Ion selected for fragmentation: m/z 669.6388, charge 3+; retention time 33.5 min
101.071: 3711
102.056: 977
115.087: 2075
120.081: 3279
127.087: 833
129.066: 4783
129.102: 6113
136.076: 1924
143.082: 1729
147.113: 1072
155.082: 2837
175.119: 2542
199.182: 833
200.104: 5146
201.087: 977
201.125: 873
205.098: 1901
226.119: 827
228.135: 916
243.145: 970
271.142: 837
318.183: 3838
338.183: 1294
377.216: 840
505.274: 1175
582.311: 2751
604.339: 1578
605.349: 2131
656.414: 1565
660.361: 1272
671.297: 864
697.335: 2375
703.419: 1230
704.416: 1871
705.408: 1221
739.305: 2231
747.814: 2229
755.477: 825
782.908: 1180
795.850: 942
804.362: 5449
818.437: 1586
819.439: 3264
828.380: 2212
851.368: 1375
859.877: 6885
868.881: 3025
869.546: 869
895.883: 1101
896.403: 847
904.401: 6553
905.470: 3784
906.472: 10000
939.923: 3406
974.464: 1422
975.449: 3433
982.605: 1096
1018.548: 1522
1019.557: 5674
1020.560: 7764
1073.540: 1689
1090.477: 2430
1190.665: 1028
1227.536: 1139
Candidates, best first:
#1 GAAAELH(ox)NHDFMDMIYR (fairly high, 90%)
Calculated mass: 2005.8775 Da
Mass error: +8.5 ppm
Source protein: DUF2193 domain-containing protein (MMP0961, Q6LYM9)
Protein's organism: Methanococcus maripaludis
Precursor neutral mass: 2005.895 Da
Order taken from the database: G1-A2, M14-I15
Ions assigned:
ion	m/z
y(13)-H2O^2	859.877
y(14)^2	904.401
y(12)^2	804.362
b(3)	200.104
b(2)	129.066
a(2)	101.071
y(7)	975.449
y(15)^2	939.923
imm(F)	120.081
y(13)^2	868.881
y(4)	582.311
y(1)	175.119
y(8)	1090.477
y(5)	697.335
y(11)-NH3^2	739.305
y(11)^2	747.814
y(6)	828.380
internal AA-CO	115.087
imm(Y)	136.076
internal AA	143.082
y(2)	338.183
y(9)	1227.536
y(14)-NH3^2	895.883
imm(E)	102.056
internal AE	201.087
a(4)	243.145
y(12)-NH3^2	795.850
y(10)^2	671.297
b(4)	271.142
Likely co-fragmented peptide: FGILSDVVQTTR, charge 2, m/z 668.37; its peaks: b(2) 205.098, b(3) 318.183, y(3) 377.216, y(4) 505.274, y(7) 818.437, y(8) 905.470

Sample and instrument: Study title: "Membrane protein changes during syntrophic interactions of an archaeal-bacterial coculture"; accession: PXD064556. The study's record names Nitratidesulfovibrio vulgaris str. Hildenborough and Methanococcus maripaludis S2. The sample: treatment: monoculture; material: whole cells; medium: CCMA medium, anaerobic, 37 °C; time: stationary phase. Protein digestion was performed with trypsin. The spectra come from Orbitrap Exploris 480, and fragmentation was by HCD.